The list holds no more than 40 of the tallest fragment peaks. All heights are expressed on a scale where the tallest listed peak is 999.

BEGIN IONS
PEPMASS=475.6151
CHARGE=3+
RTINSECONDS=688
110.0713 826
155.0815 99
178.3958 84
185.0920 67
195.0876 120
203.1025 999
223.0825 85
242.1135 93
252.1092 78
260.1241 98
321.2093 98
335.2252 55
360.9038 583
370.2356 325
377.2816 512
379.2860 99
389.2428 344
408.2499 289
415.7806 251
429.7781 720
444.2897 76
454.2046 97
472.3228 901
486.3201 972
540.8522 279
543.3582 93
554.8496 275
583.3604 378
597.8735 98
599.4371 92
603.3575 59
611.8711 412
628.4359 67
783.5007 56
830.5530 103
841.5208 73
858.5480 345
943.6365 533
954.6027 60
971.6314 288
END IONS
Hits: {"(+304.21)-RVLGQLHGGPS": "near certain"}
Monoisotopic mass: 1423.8220 Da
Precursor mass error: +1.0 ppm
Intensity explained: 61%
Cleavages seen: 5 of 10
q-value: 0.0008
Observed mass: 1423.823 Da
What each peak is:
y2 +PS 203.1025
y3 +G 260.1241
y5 +HG 454.2046
b5 858.5480
b5^2+ 429.7781
b6 +L 971.6314
b6^2+ 486.3201
b7^2+ +H 554.8496
b8^2+ +G 583.3604
b9^2+ +G 611.8711
y2-18 185.0920
y3-18 242.1135
b2-17 543.3582
b5-17 841.5208
b6-17 954.6027
b9-17^2+ 603.3575
a5 830.5530
a6 943.6365
internal-GP 155.0815
internal-HG 195.0876
internal-HGG 252.1092
immonium H 110.0713

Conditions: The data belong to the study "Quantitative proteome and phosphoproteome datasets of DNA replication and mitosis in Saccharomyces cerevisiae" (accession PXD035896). The analysed material came from Saccharomyces cerevisiae. Recorded for this sample: strain: W303; material: cells; genotype: wild type; medium: YEPD (yeast extract, peptone, glucose); method: TMT isobaric labelling. Protease for the digest: trypsin. Acquired with HCD fragmentation.